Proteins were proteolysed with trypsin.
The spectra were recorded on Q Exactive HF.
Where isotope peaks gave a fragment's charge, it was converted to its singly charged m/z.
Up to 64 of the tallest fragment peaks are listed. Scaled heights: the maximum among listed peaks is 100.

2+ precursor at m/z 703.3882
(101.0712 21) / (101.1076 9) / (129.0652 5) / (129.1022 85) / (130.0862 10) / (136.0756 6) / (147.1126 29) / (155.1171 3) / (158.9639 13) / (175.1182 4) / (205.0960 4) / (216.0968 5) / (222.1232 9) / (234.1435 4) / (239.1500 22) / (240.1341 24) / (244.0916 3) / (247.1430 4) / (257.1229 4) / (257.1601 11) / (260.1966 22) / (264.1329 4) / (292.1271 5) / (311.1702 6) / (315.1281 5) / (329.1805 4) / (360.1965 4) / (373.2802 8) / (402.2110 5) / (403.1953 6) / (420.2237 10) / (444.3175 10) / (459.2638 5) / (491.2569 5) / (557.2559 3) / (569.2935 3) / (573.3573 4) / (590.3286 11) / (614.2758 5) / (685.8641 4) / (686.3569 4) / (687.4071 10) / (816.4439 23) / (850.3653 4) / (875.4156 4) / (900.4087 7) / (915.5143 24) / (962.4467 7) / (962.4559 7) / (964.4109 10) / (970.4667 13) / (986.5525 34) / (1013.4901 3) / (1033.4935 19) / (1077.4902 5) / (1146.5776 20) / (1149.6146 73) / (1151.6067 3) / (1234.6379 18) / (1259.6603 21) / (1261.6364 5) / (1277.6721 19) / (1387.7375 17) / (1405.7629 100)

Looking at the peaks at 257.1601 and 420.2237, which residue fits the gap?
The residue matching the gap of 163.0636 is tyrosine (Y), residue mass 163.0633.

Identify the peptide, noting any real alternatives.
KQYAVENEALLK
Confidence in the match: confident, 99%

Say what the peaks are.
y1+ at 147.1126; y2+ at 260.1966; y3+ at 373.2802; y4+ at 444.3175; y5+ at 573.3573; y6+ at 687.4071; y7+ at 816.4439; y8+ at 915.5143; y9+ at 986.5525; y10+ at 1149.6146; y11+ at 1277.6721; b2+ at 257.1601; b3+ at 420.2237; b4+ at 491.2569; b5+ at 590.3286; b8+ at 962.4559; b9+ at 1033.4935; b10+ at 1146.5776; b11+ at 1259.6603; y1-H2O+ at 129.1022; y1-NH3+ at 130.0862; b2-H2O+ at 239.1500; b2-NH3+ at 240.1341; b3-H2O+ at 402.2110; b3-NH3+ at 403.1953; a1+ at 101.1076; prec+ at 1405.7629; int. EN-CO at 216.0968; int. EN at 244.0916; int. QY-CO at 264.1329; int. QY at 292.1271; int. NEA at 315.1281; Q immonium at 101.0712; Y immonium at 136.0756